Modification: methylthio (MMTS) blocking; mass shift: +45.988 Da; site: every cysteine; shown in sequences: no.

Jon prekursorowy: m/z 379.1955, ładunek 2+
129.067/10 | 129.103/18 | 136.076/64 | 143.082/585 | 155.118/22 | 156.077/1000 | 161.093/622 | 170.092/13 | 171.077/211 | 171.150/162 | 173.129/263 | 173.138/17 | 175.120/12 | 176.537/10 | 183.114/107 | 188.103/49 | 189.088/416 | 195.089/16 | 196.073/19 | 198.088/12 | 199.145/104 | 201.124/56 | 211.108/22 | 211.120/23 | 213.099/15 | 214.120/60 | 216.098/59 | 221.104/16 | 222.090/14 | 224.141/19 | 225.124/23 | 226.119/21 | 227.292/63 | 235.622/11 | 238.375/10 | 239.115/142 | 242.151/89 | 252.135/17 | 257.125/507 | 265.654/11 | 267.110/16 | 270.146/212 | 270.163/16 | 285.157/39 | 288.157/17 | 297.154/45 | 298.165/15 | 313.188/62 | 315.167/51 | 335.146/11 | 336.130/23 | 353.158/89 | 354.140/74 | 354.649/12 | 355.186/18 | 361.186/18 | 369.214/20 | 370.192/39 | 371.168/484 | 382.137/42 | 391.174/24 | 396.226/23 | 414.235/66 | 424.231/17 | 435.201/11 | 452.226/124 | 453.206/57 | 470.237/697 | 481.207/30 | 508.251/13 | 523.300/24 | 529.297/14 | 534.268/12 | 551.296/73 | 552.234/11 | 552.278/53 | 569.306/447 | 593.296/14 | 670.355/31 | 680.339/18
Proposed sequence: STVVNTH
Estimated confidence: 0.99
Share of listed intensity explained: 81%; Neutral mass: 756.376 Da; Peptide ends: one end was not made by the enzyme; Stretches of unproven order: none
Marked peaks:
156.077,y1+
161.093,a2+
171.077,b2-H2O+
171.150,int. VV-CO
173.129,int. TV-CO
183.114,int. TV-H2O
188.103,int. NT-CO
189.088,b2+
198.088,int. NT-H2O
199.145,int. VV
201.124,int. TV
214.120,int. VN
216.098,int. NT
235.622,y4++
239.115,y2-H2O+
257.125,y2+
270.146,b3-H2O+
285.157,y5++
288.157,b3+
297.154,int. VNT-H2O
313.188,int. VVN
315.167,int. VNT
353.158,y3-H2O+
354.140,y3-NH3+
369.214,b4-H2O+
370.192,precursor-H2O++
371.168,y3+
414.235,int. TVVN
452.226,y4-H2O+
453.206,y4-NH3+
470.237,y4+
551.296,y5-H2O+
552.278,y5-NH3+
569.306,y5+
670.355,y6+

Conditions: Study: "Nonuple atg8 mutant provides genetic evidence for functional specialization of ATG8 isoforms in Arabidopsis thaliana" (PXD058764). Organism: Arabidopsis thaliana. The sample: strain: Col-0; material: seedlings, 7-day-old; extract: streptavidin pull-down of biotinylated proteins, on-bead trypsin digest. Enzymatic digestion was performed using trypsin. Fragment spectra were generated by HCD and measured on Orbitrap Exploris 480.